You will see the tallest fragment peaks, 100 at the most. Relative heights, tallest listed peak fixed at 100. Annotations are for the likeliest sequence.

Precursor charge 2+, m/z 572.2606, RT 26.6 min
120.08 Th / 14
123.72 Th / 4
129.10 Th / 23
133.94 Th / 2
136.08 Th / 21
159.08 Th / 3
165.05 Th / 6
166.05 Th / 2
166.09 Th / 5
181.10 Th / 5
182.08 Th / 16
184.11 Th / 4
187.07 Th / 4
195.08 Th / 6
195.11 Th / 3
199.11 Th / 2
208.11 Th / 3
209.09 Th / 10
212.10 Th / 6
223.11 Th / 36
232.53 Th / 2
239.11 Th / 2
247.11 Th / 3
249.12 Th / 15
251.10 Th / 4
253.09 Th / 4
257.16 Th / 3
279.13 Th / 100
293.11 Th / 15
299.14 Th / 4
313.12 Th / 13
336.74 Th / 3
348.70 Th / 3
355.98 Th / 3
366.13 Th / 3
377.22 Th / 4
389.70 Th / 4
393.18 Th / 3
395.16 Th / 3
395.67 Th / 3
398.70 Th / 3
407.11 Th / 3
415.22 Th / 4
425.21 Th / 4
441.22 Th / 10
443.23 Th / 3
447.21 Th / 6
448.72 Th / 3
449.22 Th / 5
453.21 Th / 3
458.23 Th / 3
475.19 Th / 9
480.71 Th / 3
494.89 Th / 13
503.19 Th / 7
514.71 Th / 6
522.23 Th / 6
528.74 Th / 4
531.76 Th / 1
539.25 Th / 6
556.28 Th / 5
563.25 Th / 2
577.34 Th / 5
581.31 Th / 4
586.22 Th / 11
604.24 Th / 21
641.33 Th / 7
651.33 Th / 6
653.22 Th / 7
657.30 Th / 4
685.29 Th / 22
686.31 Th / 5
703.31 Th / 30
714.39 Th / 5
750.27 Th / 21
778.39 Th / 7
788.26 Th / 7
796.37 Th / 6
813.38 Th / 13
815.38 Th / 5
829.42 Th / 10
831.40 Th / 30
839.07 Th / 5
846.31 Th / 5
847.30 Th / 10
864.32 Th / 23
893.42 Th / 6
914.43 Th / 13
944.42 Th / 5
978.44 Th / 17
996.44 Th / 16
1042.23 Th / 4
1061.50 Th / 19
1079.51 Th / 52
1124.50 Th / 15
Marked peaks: y1 (166.09), y2 (313.12), y3 (441.22), y5 (641.33), y6 (778.39), y6(2+) (389.70), y7 (893.42), y7(2+) (447.21), y8(2+) (528.74), b2 (251.10), b3 (366.13), b4 (503.19), b5 (604.24), b6 (703.31), b7 (831.40), b8 (978.44), y2-64 (249.12), y3-64 (377.22), y5-64 (577.34), y6-64 (714.39), y7-64 (829.42), y7-64(2+) (415.22), b5-18 (586.22), b6-18 (685.29), b7-18 (813.38), b8-18(2+) (480.71), a2 (223.11), a4 (475.19), p-18(2+) (563.25), internal DHTV (453.21), F immonium (120.08), Y immonium (136.08)
Candidate: SYDHTVKM[+15.9949]F (firm)
PTMs: oxidation on M8
Elemental formula: C51H74N12O16S
Bonds covered: 8 of 8
Protein: U3 small nucleolar RNA-associated protein 15 homolog (UTP15, Q8TED0)
Residues: 184-192
Protein's organism: Homo sapiens

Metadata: The sample is from Homo sapiens. Sample conditions: strain: C1R.B*35:01; material: B-lymphoblastoid cells; genotype: transfected with HLA-B*35:01; treatment: uninfected; extract: HLA class I peptides immunopurified with W6/32 antibody; fraction: pool 8. Digestion protocol: none (no protease). For these measurements the instrument was Q Exactive.